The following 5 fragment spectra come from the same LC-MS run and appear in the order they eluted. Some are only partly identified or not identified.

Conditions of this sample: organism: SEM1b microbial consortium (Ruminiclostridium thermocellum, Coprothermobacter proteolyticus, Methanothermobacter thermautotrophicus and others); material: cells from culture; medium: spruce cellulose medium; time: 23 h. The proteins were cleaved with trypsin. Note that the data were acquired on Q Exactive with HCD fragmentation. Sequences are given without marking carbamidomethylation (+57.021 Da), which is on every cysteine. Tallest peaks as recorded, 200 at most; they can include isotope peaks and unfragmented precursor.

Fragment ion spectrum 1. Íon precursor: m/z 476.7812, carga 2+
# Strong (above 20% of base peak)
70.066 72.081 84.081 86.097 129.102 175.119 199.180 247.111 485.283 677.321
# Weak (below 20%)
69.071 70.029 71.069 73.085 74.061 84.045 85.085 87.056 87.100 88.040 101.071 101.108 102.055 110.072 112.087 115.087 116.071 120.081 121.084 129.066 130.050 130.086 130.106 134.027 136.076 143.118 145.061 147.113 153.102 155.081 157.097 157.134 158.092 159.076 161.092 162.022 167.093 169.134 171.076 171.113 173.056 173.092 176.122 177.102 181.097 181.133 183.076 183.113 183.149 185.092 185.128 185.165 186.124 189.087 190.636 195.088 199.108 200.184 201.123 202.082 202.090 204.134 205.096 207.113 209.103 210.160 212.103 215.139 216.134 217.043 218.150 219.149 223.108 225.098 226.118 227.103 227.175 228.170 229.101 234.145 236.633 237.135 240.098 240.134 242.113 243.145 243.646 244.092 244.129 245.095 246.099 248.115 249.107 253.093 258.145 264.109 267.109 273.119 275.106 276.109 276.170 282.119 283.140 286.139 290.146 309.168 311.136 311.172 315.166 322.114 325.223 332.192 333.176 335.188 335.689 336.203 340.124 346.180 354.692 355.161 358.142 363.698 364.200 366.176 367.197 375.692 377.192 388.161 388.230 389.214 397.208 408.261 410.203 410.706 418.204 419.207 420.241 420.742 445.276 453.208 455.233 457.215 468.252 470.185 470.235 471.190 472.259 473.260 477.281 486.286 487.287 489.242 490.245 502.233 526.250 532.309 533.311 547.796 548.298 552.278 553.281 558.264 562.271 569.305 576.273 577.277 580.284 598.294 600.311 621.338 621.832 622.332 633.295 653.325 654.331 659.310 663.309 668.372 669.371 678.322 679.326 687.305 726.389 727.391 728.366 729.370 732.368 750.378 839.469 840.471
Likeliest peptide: IIGHSLNAK
Confidence: 95%
Mods: none
Formula: C42H73N13O12
Monoisotopic mass: 951.5502 Da
Precursor neutral mass: 951.548 Da
Residues the ladder does not order: none
Peaks accounted for:
86.097: Imm-L/I
129.102: y1-H2O
84.081: Imm-K-NH3
199.180: a2
110.072: Imm-H
147.113: y1
726.389: y7
130.086: y1-NH3
363.698: y7^2
532.309: y5
420.241: y8^2
335.188: y6^2
130.106: y1-H2O 13C
727.391: y7 13C
87.100: Imm-L/I 13C
364.200: y7^2 13C
101.108: Imm-K
420.742: y8^2 13C
87.056: Imm-N
227.175: b2
258.145: y5-NH3^2
315.166: y3-NH3
200.184: a2 13C
335.689: y6^2 13C
218.150: y2
332.192: y3
445.276: y4
533.311: y5 13C
85.085: Imm-K-NH3 13C
839.469: y8
354.692: y7-H2O^2
282.119: internal GHS
840.471: y8 13C
201.123: y2-NH3
264.109: internal GHS-H2O
Likely also present: KVPM(ox)PEQDPNVR, charge 3, m/z 475.91; its peaks: y1 175.119, b2 228.170, b3 325.223, y3 388.230, b4 472.259, y4 485.283, y5 600.311, y6 728.366

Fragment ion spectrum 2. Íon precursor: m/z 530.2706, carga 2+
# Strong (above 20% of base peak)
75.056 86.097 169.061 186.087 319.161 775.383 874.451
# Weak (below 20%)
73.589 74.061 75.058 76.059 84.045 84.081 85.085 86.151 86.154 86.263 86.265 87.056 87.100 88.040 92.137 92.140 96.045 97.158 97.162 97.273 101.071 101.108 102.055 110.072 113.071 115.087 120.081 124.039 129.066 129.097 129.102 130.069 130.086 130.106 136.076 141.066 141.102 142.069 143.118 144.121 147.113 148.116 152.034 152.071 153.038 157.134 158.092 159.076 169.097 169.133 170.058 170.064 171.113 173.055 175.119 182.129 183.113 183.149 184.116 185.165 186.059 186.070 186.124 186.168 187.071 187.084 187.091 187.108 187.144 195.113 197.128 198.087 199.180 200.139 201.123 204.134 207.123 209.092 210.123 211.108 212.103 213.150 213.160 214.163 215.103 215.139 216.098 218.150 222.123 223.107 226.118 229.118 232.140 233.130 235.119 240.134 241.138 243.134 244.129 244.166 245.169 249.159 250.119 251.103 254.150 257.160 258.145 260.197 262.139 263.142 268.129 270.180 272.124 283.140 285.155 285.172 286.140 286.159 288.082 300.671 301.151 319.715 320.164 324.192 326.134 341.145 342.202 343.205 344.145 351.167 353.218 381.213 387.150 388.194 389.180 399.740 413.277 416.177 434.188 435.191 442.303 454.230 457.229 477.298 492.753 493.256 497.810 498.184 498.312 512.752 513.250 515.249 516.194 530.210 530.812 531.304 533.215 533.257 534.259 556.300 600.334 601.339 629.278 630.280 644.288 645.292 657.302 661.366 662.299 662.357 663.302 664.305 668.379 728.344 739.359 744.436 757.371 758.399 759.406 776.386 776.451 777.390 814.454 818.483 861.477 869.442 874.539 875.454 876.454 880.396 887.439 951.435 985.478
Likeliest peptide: no reliable match
Precursor neutral mass: 1058.527 Da

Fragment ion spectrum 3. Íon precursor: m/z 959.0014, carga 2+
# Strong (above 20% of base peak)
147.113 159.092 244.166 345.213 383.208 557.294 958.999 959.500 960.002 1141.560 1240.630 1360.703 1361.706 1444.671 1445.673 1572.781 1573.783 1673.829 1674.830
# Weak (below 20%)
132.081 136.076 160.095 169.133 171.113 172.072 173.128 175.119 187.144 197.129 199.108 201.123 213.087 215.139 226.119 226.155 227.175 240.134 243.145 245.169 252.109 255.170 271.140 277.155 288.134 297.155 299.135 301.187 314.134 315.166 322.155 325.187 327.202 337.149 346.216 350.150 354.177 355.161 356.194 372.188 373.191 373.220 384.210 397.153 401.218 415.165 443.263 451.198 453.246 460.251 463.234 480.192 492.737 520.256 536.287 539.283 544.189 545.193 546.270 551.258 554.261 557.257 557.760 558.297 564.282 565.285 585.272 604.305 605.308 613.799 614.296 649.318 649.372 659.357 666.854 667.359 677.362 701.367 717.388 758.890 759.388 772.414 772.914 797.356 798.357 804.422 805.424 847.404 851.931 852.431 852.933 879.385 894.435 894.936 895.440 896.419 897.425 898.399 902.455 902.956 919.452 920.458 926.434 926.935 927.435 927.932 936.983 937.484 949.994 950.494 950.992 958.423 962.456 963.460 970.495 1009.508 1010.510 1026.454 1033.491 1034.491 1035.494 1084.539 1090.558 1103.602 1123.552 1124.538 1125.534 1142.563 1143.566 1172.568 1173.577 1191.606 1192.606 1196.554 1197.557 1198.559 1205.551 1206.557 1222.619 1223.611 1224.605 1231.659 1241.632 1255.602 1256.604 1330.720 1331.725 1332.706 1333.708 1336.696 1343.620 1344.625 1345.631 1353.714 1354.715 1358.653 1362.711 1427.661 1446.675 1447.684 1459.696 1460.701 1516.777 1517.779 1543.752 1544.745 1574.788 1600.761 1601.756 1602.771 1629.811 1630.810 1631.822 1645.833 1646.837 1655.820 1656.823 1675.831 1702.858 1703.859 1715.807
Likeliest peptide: unknown
Precursor neutral mass: 1915.988 Da

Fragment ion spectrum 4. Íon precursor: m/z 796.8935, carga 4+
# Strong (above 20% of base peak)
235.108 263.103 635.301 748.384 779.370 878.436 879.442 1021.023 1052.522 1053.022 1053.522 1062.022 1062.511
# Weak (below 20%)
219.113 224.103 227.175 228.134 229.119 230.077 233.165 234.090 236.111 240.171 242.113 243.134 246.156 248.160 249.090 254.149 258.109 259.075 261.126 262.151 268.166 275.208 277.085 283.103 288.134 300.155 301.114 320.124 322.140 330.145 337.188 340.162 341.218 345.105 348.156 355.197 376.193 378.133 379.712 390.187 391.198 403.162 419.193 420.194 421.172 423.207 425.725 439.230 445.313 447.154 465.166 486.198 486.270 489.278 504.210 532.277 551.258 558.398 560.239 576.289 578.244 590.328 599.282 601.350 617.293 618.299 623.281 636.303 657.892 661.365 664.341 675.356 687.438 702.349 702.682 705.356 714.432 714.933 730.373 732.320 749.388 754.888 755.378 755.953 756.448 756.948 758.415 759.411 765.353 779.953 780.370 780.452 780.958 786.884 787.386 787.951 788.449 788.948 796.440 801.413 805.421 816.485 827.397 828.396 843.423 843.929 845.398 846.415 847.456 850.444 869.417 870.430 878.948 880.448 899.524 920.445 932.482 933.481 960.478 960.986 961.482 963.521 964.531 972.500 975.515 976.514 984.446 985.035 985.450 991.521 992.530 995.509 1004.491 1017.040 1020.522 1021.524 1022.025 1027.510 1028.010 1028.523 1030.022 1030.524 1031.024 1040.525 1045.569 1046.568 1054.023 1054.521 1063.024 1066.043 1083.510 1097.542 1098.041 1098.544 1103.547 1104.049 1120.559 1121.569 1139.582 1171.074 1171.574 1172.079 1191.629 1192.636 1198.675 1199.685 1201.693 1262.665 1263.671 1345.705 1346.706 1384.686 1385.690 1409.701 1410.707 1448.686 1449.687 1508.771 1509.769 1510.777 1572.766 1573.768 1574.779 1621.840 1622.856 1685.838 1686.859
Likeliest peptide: not identified
Precursor neutral mass: 3183.545 Da

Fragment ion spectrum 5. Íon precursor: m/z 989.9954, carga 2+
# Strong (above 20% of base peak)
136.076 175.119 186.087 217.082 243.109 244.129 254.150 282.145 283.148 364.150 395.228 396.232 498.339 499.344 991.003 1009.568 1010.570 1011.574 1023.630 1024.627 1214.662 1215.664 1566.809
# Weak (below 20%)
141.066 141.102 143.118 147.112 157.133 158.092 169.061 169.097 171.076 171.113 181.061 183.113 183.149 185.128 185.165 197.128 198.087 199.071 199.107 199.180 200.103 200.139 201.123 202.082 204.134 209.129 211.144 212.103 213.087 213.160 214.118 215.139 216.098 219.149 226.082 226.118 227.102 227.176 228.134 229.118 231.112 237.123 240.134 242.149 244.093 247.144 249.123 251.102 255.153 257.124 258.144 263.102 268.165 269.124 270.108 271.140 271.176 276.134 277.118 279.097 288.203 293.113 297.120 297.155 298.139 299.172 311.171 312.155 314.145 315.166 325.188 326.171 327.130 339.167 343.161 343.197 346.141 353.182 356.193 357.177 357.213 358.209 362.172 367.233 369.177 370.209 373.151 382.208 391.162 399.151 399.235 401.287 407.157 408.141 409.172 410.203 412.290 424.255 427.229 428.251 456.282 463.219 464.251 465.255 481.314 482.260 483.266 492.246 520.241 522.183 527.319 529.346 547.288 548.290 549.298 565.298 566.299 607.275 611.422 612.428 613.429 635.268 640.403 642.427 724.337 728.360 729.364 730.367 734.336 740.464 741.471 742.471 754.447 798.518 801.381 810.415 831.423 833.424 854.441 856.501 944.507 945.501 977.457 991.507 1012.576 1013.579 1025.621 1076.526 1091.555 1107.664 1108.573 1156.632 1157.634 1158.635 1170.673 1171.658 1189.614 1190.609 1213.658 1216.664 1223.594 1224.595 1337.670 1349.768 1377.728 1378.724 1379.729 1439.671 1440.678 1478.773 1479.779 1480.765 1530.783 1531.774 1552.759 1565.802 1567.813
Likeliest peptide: unidentified
Precursor neutral mass: 1977.976 Da